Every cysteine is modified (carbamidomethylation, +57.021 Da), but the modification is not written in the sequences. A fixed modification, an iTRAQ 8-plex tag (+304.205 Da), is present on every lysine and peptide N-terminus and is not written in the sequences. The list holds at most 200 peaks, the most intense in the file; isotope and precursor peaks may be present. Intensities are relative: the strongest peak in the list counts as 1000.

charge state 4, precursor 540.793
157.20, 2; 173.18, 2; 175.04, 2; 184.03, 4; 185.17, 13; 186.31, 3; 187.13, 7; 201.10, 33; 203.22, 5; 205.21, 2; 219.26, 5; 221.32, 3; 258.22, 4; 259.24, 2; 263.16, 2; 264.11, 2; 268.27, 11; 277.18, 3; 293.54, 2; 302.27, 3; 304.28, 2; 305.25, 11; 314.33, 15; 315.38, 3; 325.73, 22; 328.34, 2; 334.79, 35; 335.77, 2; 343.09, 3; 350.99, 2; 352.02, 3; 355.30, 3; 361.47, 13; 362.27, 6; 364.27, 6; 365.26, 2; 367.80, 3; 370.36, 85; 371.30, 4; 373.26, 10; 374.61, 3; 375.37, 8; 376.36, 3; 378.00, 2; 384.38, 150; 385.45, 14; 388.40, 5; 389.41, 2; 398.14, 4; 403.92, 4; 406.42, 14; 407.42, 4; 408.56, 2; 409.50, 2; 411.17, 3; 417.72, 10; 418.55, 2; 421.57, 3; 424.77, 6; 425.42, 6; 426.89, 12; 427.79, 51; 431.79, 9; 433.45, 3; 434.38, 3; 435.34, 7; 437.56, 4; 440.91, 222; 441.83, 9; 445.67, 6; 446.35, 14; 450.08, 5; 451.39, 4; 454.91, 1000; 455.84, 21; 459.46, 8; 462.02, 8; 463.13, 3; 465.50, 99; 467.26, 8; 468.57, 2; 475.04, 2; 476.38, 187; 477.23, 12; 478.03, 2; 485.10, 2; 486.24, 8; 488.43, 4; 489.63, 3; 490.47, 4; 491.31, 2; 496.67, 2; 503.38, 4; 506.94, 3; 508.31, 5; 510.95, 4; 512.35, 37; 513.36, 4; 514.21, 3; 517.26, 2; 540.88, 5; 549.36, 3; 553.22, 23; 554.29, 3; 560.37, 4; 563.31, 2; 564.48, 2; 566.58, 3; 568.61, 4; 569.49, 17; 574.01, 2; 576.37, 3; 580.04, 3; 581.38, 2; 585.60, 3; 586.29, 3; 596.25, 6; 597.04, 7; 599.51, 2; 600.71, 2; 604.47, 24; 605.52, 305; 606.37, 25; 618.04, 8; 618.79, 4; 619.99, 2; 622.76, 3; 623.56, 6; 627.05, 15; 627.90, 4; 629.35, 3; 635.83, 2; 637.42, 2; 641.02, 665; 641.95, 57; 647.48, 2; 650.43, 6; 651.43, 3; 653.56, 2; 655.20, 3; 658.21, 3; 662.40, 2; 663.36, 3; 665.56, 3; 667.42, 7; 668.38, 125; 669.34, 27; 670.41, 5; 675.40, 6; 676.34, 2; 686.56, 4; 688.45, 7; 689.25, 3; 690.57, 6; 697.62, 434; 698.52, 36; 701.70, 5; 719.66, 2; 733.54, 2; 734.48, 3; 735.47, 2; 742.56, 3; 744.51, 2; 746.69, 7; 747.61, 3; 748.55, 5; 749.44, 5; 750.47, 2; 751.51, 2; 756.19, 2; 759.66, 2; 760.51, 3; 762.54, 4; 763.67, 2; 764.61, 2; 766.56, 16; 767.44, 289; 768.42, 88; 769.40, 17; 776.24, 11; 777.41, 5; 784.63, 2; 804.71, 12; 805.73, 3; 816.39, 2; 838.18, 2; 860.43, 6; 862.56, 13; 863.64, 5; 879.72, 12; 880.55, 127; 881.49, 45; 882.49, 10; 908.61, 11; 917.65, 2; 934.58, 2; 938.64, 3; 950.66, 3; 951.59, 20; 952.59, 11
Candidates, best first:
* TM(ox)DVIAEGDPGFKR (99%)
Mods: oxidation on M2 | Bond coverage: 7 of 13 | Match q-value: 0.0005 | Order not shown by the fragments: T1-M2, E7-G8, P10-R14
Marked peaks:
mz,ion
334.79,b3^2+
384.38,b4^2+
427.79,y9^3+
440.91,b5^2+
454.91,y5^2+
465.50,y10^3+
476.38,b6^2+
512.35,y6^2+
553.22,b2
554.29,b2 iso1
605.52,y8^2+
641.02,y9^2+
668.38,b3
669.34,b3 iso1
697.62,y10^2+
767.44,b4
768.42,b4 iso1
880.55,b5
881.49,b5 iso1
951.59,b6
952.59,b6 iso1

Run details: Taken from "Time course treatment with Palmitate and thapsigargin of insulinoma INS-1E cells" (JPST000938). The sample derives from Rattus rattus. Sample details: material: INS-1E insulinoma cells; strain: INS-1E. Digest: trypsin. Instrument: LTQ Orbitrap Velos; fragmentation: CID. Expect fragment mass errors of up to 0.5 m/z.